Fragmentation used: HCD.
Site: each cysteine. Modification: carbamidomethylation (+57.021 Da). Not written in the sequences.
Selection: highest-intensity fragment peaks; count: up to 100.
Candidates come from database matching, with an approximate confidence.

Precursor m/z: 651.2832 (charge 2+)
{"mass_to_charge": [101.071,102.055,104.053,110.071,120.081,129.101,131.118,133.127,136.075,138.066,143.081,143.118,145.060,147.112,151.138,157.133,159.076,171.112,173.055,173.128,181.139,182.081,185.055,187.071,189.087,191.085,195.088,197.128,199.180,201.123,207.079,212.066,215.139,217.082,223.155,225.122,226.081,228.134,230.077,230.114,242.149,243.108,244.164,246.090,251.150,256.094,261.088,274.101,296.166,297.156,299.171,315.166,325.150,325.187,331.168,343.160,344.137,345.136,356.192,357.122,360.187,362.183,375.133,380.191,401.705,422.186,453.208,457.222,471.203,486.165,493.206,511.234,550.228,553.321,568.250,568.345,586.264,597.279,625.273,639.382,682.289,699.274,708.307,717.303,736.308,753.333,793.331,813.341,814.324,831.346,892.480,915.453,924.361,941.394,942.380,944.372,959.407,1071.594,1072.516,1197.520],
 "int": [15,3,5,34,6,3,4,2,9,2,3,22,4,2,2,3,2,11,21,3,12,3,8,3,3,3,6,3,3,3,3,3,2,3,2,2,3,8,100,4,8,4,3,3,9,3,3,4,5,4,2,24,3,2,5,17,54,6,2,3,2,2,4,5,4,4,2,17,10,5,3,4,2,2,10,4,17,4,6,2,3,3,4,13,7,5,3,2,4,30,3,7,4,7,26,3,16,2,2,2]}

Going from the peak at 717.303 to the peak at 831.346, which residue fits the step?
The difference is 114.043, which corresponds to asparagine (N), residue mass 114.043.

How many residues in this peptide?
The peptide has 12 residues.

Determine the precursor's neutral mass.
1300.552 Da, from (m/z − 1.00728) × 2.

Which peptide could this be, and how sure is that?
DGGLQNMELHGM
P(correct): 99%

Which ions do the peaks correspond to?
y2 (207.079), y3 (344.137), y4 (457.222), y5 (586.264), y6 (717.303), y7 (831.346), y8 (959.407), b2 (173.055), b3 (230.077), b4 (343.160), y5-H2O (568.250), y7-H2O (813.341), y7-NH3 (814.324), y8-NH3 (942.380), y8-H2O^2 (471.203), b3-H2O (212.066), b4-H2O (325.150), b5-H2O (453.208), b7-NH3 (699.274), b9-NH3 (941.394), a2 (145.060), a4 (315.166), int(GL-CO) (143.118), int(GL) (171.112), int(HG) (195.088), int(LH-CO) (223.155), int(GGL) (228.134), int(LQ) (242.149), int(QN) (243.108), int(NM) (246.090), int(LH) (251.150), int(ME) (261.088), int(GLQ) (299.171), int(LQN) (356.192), int(NME-H2O) (357.122), int(ELH-H2O) (362.183), int(NME) (375.133), int(ELH) (380.191), int(MELH) (511.234), Q immonium (101.071), E immonium (102.055), M immonium (104.053), H immonium (110.071)

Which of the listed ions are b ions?
b2, b3 and b4.

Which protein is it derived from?
Coatomer subunit delta (ARCN1, P48444), residues 289 to 300.

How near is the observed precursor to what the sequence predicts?
Theoretical m/z 651.2843; mass error -1.7 ppm.

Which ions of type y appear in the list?
y2, y3, y4, y5, y6, y7 and y8.